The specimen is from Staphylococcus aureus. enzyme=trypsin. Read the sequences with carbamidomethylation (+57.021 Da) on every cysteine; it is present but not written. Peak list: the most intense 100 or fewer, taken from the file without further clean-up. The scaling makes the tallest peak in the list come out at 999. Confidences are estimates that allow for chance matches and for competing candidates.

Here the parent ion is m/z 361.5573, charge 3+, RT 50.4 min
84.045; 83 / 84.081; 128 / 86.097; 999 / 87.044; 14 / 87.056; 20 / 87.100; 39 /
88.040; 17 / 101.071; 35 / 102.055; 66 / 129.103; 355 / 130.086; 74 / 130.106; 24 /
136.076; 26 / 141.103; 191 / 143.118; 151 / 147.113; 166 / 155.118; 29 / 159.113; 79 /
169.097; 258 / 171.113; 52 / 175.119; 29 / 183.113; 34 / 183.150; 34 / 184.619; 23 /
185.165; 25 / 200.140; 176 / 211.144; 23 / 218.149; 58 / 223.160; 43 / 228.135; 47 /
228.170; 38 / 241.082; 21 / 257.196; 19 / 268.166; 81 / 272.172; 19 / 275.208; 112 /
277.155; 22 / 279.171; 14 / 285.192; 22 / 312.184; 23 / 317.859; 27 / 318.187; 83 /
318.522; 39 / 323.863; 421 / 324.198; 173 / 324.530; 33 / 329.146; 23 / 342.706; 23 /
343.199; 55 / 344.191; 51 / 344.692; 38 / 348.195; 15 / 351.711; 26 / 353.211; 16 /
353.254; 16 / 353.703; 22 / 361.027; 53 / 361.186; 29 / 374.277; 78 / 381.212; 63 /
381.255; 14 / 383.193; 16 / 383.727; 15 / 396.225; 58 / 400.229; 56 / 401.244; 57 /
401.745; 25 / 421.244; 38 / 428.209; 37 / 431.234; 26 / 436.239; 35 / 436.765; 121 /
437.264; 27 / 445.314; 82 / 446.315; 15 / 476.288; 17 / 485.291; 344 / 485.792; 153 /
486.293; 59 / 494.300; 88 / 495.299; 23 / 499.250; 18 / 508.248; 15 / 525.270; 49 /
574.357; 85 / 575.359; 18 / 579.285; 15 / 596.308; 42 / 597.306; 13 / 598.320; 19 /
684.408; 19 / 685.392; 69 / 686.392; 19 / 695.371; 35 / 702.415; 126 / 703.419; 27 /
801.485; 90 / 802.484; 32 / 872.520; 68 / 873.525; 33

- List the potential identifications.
  IPAVQEAVKK (99%)

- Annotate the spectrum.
  84.045 -> imm. E-18, 84.081 -> imm. K-17, 86.097 -> imm. L/I, 87.100 -> imm. L/I M+1, 101.071 -> imm. Q, 102.055 -> imm. E, 129.103 -> y1-18, 130.086 -> y1-17, 130.106 -> y1-18 M+1, 141.103 -> int(PA-28), 143.118 -> int(AV-28), 147.113 -> y1, 169.097 -> int(PA), 171.113 -> int(AV), 183.150 -> a2, 200.140 -> int(VQ-28), 211.144 -> b2, 223.160 -> y4^2, 228.135 -> int(VQ), 228.170 -> int(VK), 257.196 -> y2-18, 268.166 -> int(PAV), 275.208 -> y2, 279.171 -> y5-17^2, 323.863 -> y9^3, 324.198 -> y9^3 M+1, 324.530 -> y9^3 M+2, 329.146 -> int(QEA), 342.706 -> y6-18^2, 343.199 -> y6-17^2, 351.711 -> y6^2, 353.254 -> a4, 374.277 -> y3, 381.255 -> b4, 396.225 -> int(PAVQ), 401.244 -> y7^2, 401.745 -> y7^2 M+1, 436.765 -> y8^2, 437.264 -> y8^2 M+1, 445.314 -> y4, 446.315 -> y4 M+1, 476.288 -> y9-18^2, 485.291 -> y9^2, 485.792 -> y9^2 M+1, 486.293 -> y9^2 M+2, 525.270 -> int(PAVQE), 574.357 -> y5, 575.359 -> y5 M+1, 596.308 -> int(PAVQEA), 597.306 -> int(PAVQEA) M+1, 684.408 -> y6-18, 685.392 -> y6-17, 686.392 -> y6-17 M+1, 702.415 -> y6, 703.419 -> y6 M+1, 801.485 -> y7, 802.484 -> y7 M+1, 872.520 -> y8, 873.525 -> y8 M+1